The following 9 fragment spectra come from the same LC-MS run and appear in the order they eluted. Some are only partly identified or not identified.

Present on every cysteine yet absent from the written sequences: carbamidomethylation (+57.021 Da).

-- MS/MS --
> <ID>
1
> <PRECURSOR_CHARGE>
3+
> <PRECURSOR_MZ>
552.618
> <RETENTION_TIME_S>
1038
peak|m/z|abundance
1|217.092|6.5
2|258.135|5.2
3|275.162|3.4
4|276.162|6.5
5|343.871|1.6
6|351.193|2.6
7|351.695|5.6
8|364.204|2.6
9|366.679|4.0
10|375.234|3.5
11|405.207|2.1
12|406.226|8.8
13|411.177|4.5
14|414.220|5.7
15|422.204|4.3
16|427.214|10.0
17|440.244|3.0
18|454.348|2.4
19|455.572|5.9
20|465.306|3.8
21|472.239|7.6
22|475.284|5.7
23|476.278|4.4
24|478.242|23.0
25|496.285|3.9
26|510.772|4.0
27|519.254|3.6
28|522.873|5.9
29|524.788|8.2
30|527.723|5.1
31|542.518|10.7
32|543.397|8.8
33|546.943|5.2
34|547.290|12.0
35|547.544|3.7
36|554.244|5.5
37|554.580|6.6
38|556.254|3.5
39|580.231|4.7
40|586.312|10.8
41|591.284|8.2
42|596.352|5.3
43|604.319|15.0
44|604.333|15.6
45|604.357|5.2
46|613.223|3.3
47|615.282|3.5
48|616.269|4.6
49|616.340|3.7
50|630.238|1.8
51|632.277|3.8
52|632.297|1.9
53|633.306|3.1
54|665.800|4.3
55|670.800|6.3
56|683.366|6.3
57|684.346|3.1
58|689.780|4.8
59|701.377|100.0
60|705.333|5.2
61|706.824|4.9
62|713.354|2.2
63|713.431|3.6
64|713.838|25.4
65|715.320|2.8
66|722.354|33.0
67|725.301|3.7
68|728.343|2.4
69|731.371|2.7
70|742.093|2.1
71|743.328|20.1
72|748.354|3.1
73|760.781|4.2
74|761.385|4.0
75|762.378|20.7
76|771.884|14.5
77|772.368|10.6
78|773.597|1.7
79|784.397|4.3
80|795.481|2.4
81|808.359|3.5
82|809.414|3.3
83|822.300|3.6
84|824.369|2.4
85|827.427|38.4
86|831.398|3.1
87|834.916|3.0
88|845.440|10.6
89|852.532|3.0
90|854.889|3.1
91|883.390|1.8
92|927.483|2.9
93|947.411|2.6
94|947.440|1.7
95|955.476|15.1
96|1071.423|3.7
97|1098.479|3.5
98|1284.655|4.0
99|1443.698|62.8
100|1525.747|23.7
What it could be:
- LVLRDDDQPETVQK	probable
Mods: none | Bond coverage: 6 of 13 | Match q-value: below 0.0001
Assignments: [(351.193, "y6++"), (405.207, "b7-H2O++"), (414.220, "b7++"), (427.214, "internal PETV"), (475.284, "y4"), (478.242, "b8++"), (546.943, "precursor-NH3+++"), (586.312, "y5-H2O"), (591.284, "b10++"), (604.333, "y5"), (633.306, "b11-NH3++"), (683.366, "y6-H2O"), (684.346, "y6-NH3"), (701.377, "y6"), (713.354, "y12-H2O++"), (713.838, "y12-NH3++"), (722.354, "y12++"), (771.884, "y13++"), (809.414, "b7-H2O"), (827.427, "b7"), (927.483, "a8"), (955.476, "b8"), (1443.698, "y12"), (1525.747, "y13-NH3")]

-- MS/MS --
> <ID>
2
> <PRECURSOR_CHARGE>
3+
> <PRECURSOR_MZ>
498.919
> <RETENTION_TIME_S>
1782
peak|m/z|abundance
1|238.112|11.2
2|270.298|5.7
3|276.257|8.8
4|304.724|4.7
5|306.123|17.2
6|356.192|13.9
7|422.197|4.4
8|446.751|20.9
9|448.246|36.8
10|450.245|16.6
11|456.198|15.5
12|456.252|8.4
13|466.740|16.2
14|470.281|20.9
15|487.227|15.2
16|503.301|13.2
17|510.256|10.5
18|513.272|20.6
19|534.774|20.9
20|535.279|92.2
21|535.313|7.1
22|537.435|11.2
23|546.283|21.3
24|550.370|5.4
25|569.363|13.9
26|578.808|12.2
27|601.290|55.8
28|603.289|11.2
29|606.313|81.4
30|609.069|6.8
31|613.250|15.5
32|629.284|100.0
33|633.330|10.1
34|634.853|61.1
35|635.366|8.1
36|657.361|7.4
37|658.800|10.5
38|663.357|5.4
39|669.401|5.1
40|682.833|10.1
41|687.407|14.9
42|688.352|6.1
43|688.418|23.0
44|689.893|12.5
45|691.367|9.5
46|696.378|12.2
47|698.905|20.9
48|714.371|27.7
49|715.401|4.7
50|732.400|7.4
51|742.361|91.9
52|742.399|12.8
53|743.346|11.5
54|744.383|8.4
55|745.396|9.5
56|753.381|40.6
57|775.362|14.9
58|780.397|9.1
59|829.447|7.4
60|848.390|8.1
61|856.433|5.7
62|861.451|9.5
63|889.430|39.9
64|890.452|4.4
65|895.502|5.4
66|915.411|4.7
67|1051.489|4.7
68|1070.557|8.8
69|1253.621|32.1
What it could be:
- LDRDELFASSSVR	probable
Mods: none | Bond coverage: 5 of 12 | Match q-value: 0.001
Assignments: [(448.246, "y4"), (535.279, "y5"), (601.290, "a5"), (606.313, "y6"), (629.284, "b5"), (714.371, "a6"), (742.361, "b6"), (753.381, "y7"), (889.430, "b7")]

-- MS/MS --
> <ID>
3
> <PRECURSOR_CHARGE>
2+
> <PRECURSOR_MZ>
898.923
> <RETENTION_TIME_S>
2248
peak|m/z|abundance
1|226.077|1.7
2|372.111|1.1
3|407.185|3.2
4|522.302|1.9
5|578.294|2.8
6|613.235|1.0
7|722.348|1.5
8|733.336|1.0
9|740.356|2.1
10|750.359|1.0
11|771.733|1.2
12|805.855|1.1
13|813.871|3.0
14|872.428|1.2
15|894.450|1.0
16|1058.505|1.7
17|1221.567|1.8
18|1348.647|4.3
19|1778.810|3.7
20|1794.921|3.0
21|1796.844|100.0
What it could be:
- AVYDKYYENETFVR	probable
Mods: none | Bond coverage: 4 of 13 | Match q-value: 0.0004
Assignments: [(522.302, "y4"), (722.348, "b6-H2O"), (740.356, "b6"), (813.871, "y12++"), (1348.647, "y10"), (1796.844, "precursor")]

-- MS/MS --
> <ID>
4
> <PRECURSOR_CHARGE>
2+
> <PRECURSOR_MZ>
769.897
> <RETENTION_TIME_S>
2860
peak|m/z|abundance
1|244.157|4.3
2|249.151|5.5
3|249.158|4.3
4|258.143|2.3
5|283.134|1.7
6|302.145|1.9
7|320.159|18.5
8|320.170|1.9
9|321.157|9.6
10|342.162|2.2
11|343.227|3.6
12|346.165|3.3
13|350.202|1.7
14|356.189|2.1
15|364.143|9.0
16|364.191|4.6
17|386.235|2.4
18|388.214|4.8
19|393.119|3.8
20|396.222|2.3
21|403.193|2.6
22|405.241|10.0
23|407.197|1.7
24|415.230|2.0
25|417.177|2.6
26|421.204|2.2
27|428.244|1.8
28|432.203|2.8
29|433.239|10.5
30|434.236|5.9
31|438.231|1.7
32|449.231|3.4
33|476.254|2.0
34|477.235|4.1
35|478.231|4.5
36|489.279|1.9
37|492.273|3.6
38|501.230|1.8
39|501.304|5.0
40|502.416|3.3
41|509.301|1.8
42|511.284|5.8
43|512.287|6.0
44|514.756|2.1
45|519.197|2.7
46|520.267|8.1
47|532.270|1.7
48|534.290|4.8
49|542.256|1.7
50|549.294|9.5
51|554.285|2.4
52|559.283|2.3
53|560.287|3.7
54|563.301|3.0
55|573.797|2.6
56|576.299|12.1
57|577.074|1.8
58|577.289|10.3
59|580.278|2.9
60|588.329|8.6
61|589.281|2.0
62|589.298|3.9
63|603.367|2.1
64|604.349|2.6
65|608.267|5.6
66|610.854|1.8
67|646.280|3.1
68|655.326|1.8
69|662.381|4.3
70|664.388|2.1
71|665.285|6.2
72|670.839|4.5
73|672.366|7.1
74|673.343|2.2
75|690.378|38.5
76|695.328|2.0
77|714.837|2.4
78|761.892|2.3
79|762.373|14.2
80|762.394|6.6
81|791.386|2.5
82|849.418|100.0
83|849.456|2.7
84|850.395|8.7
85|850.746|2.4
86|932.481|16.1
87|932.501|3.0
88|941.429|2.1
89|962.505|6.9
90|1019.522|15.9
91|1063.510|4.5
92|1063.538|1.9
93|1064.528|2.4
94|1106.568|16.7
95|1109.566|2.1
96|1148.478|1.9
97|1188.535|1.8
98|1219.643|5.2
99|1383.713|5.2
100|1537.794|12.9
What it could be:
- GVYISGLPYSAANAR	probable
Mods: none | Bond coverage: 6 of 14 | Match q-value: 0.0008
Assignments: [(258.143, "internal ISG"), (302.145, "b3-H2O"), (320.159, "b3"), (415.230, "b4-H2O"), (421.204, "internal YISG"), (433.239, "b4"), (520.267, "b5"), (559.283, "b6-H2O"), (577.289, "b6"), (589.298, "y6"), (662.381, "a7"), (672.366, "b7-H2O"), (690.378, "b7"), (849.418, "y8"), (932.481, "b9-H2O"), (962.505, "y9"), (1019.522, "y10"), (1106.568, "y11"), (1219.643, "y12")]

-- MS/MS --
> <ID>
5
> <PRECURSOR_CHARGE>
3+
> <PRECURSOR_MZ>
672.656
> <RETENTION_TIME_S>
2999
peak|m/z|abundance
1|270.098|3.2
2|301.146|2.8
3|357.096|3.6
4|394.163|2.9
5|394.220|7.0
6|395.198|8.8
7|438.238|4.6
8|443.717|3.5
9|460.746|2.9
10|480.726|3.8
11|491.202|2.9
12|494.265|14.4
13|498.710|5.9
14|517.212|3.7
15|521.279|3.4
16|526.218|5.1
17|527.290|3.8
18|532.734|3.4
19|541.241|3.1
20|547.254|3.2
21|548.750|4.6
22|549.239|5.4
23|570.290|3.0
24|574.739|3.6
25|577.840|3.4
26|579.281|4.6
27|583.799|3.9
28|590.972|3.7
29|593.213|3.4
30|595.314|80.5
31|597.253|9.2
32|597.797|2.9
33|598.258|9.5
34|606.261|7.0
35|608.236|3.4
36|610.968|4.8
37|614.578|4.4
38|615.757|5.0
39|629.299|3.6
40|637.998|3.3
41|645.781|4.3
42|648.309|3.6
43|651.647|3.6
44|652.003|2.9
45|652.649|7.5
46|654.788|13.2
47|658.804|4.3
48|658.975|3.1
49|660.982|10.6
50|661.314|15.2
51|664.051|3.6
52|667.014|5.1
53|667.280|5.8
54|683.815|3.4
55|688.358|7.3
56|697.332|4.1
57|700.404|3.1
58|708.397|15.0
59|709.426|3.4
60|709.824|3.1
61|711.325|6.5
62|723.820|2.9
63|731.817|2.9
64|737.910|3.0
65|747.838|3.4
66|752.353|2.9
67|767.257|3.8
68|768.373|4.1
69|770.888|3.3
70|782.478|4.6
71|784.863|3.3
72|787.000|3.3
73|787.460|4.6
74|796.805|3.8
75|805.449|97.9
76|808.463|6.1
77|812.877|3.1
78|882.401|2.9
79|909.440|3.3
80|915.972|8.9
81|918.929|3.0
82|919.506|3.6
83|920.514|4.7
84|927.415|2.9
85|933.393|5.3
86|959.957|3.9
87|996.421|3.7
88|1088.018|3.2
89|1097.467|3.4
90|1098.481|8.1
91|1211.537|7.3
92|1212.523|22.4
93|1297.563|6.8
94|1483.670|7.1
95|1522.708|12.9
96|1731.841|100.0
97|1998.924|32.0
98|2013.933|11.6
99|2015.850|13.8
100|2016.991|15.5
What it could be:
- KPYTEFDDTNPLTVYGR	probable
Mods: none | Bond coverage: 7 of 16 | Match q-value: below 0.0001
Assignments: [(301.146, "b5-H2O++"), (394.220, "y7-H2O++"), (395.198, "y3"), (494.265, "y4"), (498.710, "b8++"), (549.239, "b9++"), (595.314, "y5"), (597.253, "b10-H2O++"), (606.261, "b10++"), (645.781, "b11-H2O++"), (654.788, "b11++"), (708.397, "y6"), (711.325, "b12++"), (805.449, "y7"), (919.506, "y8"), (996.421, "b8"), (1097.467, "b9"), (1211.537, "b10"), (1522.708, "b13")]

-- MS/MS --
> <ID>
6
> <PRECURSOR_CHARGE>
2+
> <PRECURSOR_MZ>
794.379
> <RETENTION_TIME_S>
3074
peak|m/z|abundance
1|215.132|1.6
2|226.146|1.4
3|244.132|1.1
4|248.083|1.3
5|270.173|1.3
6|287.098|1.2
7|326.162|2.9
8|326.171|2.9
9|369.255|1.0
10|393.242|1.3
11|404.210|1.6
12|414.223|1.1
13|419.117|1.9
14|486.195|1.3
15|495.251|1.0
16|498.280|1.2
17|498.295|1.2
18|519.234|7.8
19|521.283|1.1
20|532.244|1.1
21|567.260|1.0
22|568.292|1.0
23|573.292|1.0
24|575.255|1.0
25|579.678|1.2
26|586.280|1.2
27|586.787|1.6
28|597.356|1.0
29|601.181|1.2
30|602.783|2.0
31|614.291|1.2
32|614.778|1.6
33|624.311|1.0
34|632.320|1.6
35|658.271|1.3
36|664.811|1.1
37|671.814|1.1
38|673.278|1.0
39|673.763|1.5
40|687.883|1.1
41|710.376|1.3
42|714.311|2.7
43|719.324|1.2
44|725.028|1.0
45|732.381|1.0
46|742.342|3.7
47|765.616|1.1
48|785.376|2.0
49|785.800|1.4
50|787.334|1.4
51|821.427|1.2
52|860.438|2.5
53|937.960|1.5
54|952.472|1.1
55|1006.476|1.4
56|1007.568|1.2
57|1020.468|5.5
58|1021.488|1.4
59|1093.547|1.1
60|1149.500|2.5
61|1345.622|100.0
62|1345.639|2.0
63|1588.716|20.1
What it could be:
- ELPVECEVLDAEGK	probable
Mods: only the fixed ones | Bond coverage: 7 of 13 | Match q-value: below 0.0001
Assignments: [(404.210, "y4"), (519.234, "y5"), (568.292, "b5"), (575.255, "y10++"), (632.320, "y6"), (664.811, "y12-NH3++"), (785.376, "precursor-H2O++"), (860.438, "y8"), (1020.468, "y9"), (1149.500, "y10"), (1345.639, "y12")]

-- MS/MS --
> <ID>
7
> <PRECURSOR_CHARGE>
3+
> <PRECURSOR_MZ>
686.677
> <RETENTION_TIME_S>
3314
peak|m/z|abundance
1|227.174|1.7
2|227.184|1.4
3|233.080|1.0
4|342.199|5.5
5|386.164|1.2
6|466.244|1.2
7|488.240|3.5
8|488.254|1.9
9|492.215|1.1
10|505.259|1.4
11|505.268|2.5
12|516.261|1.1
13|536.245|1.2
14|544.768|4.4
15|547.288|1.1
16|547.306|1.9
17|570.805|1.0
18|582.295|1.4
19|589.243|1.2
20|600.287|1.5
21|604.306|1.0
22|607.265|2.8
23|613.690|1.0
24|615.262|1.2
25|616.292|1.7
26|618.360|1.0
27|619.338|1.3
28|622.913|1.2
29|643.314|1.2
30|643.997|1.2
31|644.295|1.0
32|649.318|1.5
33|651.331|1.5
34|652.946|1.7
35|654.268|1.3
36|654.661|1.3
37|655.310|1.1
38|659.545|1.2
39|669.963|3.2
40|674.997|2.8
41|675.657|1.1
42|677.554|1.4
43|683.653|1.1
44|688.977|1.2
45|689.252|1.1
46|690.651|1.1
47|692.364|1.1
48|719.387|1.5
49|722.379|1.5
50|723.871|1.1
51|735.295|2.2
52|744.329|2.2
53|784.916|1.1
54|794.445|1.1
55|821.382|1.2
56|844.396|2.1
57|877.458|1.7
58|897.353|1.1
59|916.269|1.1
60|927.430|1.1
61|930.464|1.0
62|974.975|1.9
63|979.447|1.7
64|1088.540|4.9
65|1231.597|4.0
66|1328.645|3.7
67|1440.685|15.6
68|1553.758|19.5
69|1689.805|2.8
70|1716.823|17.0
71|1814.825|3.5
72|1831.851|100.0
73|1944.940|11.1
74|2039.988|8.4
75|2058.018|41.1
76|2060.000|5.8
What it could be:
- LIDYINTHPDFIQPESR	probable
Mods: none | Bond coverage: 7 of 16 | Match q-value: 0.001
Assignments: [(227.174, "b2"), (342.199, "b3"), (488.240, "y4"), (505.259, "internal IDYI"), (505.268, "b4"), (544.768, "y9++"), (604.306, "y10-H2O++"), (618.360, "b5"), (655.310, "y11-NH3++"), (1088.540, "y9"), (1440.685, "y12"), (1553.758, "y13"), (1716.823, "y14"), (1814.825, "y15-NH3"), (1831.851, "y15"), (1944.940, "y16"), (2058.018, "precursor")]

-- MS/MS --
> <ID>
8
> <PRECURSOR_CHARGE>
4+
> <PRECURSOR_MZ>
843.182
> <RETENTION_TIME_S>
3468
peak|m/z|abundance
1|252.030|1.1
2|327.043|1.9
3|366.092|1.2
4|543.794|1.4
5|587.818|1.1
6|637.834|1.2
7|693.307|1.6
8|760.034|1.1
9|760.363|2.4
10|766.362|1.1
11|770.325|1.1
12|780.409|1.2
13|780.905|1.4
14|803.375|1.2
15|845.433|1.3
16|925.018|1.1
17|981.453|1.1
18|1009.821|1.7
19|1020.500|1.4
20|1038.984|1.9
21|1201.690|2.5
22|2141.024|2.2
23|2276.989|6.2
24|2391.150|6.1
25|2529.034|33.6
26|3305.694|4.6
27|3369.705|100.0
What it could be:
- VVLGIRPEDIHDSQM(ox)FLETSPSKPMNSVVK	possible
Assignments: [(543.794, "y10++"), (637.834, "y12++"), (760.034, "y20+++"), (760.363, "y20+++ 13C"), (780.409, "b14++"), (780.905, "b14++ 13C"), (845.433, "b15-NH3++"), (2141.024, "y19"), (2391.150, "y21"), (3369.705, "precursor")]

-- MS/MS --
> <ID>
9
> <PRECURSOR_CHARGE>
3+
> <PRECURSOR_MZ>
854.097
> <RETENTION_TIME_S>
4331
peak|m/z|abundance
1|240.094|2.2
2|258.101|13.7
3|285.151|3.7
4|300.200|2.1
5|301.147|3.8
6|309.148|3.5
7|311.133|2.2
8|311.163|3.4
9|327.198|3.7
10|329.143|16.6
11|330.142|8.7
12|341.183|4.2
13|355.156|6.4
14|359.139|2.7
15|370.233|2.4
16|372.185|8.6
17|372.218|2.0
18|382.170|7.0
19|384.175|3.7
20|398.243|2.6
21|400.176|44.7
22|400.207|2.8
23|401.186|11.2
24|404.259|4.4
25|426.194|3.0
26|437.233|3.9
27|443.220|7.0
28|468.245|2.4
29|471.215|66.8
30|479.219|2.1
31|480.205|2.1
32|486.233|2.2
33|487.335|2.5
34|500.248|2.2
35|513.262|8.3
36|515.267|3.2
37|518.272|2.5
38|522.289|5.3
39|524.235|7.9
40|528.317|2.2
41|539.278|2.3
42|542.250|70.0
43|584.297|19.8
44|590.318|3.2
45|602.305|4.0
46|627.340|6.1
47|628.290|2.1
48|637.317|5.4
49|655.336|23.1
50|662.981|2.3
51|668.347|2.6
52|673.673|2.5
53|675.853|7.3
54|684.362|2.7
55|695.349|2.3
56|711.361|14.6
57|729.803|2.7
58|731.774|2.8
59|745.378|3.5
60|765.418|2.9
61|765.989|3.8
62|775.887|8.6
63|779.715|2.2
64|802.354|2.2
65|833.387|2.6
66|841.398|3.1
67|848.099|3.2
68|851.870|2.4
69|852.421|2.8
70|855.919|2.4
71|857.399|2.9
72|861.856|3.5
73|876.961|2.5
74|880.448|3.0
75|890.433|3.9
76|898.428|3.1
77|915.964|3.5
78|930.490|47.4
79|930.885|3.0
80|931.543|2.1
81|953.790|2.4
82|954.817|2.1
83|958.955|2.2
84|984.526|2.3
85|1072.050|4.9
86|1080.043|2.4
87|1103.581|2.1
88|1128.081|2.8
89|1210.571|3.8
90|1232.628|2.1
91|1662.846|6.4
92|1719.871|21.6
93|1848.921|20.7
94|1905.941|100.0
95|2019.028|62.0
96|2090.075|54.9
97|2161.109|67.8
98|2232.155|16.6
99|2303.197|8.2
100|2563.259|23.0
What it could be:
- AADAAAAIGEGLQAFCIPGSVADTRK	confident
Mods: only the fixed ones | Bond coverage: 16 of 25 | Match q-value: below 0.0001
Assignments: [(240.094, "b3-H2O"), (285.151, "internal AAAA"), (301.147, "a4"), (311.133, "b4-H2O"), (327.198, "internal AAAI"), (329.143, "b4"), (372.185, "a5"), (382.170, "b5-H2O"), (400.176, "b5"), (404.259, "y3"), (443.220, "a6"), (471.215, "b6"), (522.289, "y10++"), (524.235, "b7-H2O"), (542.250, "b7"), (590.318, "y5"), (602.305, "y11++"), (627.340, "a8"), (637.317, "b8-H2O"), (655.336, "b8"), (675.853, "y12++"), (711.361, "y13++"), (841.398, "b10"), (848.099, "precursor-H2O+++"), (898.428, "b11"), (915.964, "y17-H2O++"), (930.490, "y9"), (1072.050, "y21-H2O++"), (1662.846, "y15"), (1719.871, "y16"), (1848.921, "y17"), (1905.941, "y18"), (2019.028, "y19"), (2090.075, "y20"), (2161.109, "y21"), (2232.155, "y22"), (2303.197, "y23")]

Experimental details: The digest was prepared with trypsin.